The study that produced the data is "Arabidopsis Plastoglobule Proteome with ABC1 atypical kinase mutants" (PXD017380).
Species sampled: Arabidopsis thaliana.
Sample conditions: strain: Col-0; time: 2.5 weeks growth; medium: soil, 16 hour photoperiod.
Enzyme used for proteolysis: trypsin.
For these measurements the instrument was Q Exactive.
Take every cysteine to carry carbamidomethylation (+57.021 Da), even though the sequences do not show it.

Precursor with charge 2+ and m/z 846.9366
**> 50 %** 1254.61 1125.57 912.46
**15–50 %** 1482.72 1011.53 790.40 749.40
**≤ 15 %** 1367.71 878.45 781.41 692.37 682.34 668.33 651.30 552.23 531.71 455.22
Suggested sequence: LPDLENVYGGFIAER
Estimated confidence: 99%
Other contenders: none close
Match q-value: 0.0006
Observed mass: 1691.859 Da
Labelled peaks:
455.22  PDLE internal
668.33  PDLENV internal
682.34  b6
692.37  y6
749.40  y7
781.41  b7
790.40  y14(2+)
912.46  y8
1011.53  y9
1125.57  y10
1254.61  y11
1367.71  y12
1482.72  y13